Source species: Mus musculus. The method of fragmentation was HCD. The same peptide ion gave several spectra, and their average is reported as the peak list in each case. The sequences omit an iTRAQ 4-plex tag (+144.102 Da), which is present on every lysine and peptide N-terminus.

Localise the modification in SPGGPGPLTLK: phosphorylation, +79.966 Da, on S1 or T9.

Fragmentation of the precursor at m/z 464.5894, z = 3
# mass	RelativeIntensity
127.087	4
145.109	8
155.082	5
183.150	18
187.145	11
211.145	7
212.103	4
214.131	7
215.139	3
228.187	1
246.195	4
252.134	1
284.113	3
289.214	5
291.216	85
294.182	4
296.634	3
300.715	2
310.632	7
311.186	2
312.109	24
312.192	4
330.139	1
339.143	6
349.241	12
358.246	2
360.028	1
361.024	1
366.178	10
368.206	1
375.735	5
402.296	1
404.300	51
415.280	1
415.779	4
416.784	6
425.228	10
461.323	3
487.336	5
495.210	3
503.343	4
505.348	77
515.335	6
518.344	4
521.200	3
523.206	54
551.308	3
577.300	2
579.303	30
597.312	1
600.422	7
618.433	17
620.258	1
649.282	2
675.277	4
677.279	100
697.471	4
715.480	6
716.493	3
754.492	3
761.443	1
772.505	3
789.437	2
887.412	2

The fragment evidence, y3 at 505.348, b4 at 523.206 and b6 at 677.279, agrees with S1 but not with T9. S1 bears the modification, and the peptide is S[+79.9663]PGGPGPLTLK.

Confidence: confident, 99%
What each peak is:
* 677.279 = b6
* 291.216 = y1
* 505.348 = y3
* 523.206 = b4
* 404.300 = y2
* 579.303 = b6-H3PO4
* 312.109 = b1
* 183.150 = PL-CO internal
* 618.433 = y4
* 349.241 = y5-H2O++
* 187.145 = LT-CO internal
* 425.228 = b4-H3PO4
* 366.178 = PGGPG internal
* 145.109 = tag ion
* 600.422 = y4-H2O
* 211.145 = PL internal
* 715.480 = y5
* 487.336 = y3-H2O
* 155.082 = PG internal
* 127.087 = PG-CO internal
* 697.471 = y5-H2O
* 312.192 = PLT internal
* 212.103 = PGG internal
* 294.182 = PLT-H2O internal
* 772.505 = y6
* 284.113 = a1
* 215.139 = LT internal
* 754.492 = y6-H2O
* 495.210 = a4
* 716.493 = y5 iso1
* 358.246 = y5++
* 300.715 = y4-H2O++
* 789.437 = b8-H3PO4
* 311.186 = b2-H3PO4
* 649.282 = a6
* 887.412 = b8
* 620.258 = b5
* 368.206 = b3-H3PO4
* 252.134 = PGP internal